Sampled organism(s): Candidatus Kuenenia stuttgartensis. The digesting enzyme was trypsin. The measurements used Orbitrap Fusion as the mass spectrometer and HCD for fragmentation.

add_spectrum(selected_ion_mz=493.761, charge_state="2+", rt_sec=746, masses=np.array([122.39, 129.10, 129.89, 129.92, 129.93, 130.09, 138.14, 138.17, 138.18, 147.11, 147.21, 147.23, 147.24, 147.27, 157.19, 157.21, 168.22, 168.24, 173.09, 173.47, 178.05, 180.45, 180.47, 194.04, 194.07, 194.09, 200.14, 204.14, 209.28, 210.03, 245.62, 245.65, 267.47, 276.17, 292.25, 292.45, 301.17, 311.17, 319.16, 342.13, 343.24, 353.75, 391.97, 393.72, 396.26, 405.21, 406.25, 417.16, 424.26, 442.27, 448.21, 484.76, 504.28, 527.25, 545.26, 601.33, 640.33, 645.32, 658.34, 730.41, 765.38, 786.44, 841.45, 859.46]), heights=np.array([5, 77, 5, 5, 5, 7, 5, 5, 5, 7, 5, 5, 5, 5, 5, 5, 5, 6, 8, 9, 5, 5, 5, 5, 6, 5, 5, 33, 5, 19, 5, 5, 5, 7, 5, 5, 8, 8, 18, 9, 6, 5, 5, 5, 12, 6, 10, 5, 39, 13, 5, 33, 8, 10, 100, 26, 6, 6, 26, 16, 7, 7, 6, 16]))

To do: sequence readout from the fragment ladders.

The precursor, m/z 493.761 with charge state 2+, has neutral mass 985.507 Da.

y ladder, read from the C-terminal end, beginning with water plus a proton (19.018):
y1 147.11: +128.09 = K
y2 204.14: +57.03 = G
y3 319.16: +115.02 = D
y4 448.21: +129.05 = E
y5 545.26: +97.05 = P
y6 658.34: +113.08 = L/I
y7 786.44: +128.10 = K
Subtract the last y ion from the whole peptide (MH+): 200.07 = a gap (could be A + E, in either order)

Combined: [200.07]KLPEDGK. These steps give only the mass of each gap. Each L may be isoleucine.

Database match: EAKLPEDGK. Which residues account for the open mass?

200.07 = EA (calculated 200.080)
The whole peptide comes to 985.508 Da, against 985.507 measured.

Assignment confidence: 99%
Assignments: 147.11 y1, 204.14 y2, 319.16 y3, 448.21 y4, 545.26 y5, 658.34 y6, 786.44 y7, 393.72 y7++, 442.27 b4, 129.10 y1-H2O, 130.09 y1-NH3, 527.25 y5-H2O, 640.33 y6-H2O, 311.17 b3-H2O, 424.26 b4-H2O, 765.38 b7-H2O, 173.09 a2, 484.76 parent-H2O++, 200.14 int(AK), 342.13 int(PED)